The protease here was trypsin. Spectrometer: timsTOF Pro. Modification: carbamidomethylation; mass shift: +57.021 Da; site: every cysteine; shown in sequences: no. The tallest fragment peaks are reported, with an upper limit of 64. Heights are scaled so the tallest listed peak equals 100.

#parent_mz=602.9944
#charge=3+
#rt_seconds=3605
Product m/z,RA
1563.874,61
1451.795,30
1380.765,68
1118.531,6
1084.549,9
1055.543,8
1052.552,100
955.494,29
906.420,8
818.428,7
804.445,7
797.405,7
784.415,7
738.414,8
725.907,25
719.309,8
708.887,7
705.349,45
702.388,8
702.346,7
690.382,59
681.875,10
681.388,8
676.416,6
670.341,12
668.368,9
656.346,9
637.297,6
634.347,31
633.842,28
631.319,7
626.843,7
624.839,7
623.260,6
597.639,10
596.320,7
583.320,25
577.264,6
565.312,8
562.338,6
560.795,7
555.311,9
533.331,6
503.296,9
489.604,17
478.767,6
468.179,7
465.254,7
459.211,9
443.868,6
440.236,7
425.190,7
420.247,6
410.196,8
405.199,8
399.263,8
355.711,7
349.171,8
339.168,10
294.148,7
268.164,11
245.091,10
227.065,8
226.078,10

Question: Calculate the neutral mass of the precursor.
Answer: Computed: 1805.961 Da. Method: (m/z − 1.00728) × 3.

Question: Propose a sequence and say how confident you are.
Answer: {"ENLALTLPHLSDAERK": "99%"}

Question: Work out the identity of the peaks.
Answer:
m/z 503.30: y4
m/z 705.35: y6
m/z 818.43: y7
m/z 955.49: y8
m/z 1052.55: y9
m/z 583.32: y10^2+
m/z 633.84: y11^2+
m/z 690.38: y12^2+
m/z 725.91: y13^2+
m/z 1563.87: y14
m/z 624.84: y11-H2O^2+
m/z 681.39: y12-H2O^2+
m/z 681.88: y12-NH3^2+
m/z 226.08: b2-H2O
m/z 227.07: b2-NH3
m/z 339.17: b3-H2O
m/z 410.20: b4-H2O
m/z 738.41: b7-NH3
m/z 634.35: y11^2+ iso1

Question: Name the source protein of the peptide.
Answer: KDO2-lipid IV(A) lauroyltransferase (SAMN05444388_11431, A0A1M5UKN0), residues 48 to 63.

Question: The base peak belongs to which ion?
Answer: The peak at m/z 1052.552 is y9: the last 9 residues (PHLSDAERK), charge 1+.